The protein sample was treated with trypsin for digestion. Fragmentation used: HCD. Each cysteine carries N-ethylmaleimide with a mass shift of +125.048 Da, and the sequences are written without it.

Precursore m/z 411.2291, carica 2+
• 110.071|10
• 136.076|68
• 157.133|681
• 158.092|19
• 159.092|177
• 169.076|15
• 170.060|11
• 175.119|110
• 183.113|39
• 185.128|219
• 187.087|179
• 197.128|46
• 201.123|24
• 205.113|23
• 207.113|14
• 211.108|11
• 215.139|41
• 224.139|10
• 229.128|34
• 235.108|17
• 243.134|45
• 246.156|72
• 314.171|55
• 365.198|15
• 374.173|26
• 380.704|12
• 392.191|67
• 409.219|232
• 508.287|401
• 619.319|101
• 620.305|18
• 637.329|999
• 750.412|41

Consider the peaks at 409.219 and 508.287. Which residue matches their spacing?
The separation is 99.068, consistent with valine (V) at residue mass 99.068.

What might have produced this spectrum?
ALEVYAR
P(correct): 99%

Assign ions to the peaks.
175.119 y1 | 246.156 y2 | 409.219 y3 | 508.287 y4 | 637.329 y5 | 750.412 y6 | 185.128 b2 | 314.171 b3 | 158.092 y1-NH3 | 229.128 y2-NH3 | 392.191 y3-NH3 | 619.319 y5-H2O | 620.305 y5-NH3 | 157.133 a2 | 207.113 internal-YA-CO | 215.139 internal-LE-CO | 235.108 internal-YA | 243.134 internal-LE | 136.076 immonium Y

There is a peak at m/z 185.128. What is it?
m/z 185.128 = b2; the first 2 residues (AL), charge 1+.

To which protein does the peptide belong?
RHTO0S08e02872g1_1 (RHTO0S_08e02872g, A0A061B196, Rhodotorula toruloides), residues 1622 to 1628; number of other genes with the same peptide: 1.

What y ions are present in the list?
y1, y2, y3, y4, y5 and y6.

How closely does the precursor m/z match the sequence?
The deviation from the calculated m/z of 411.2294 is -0.8 ppm.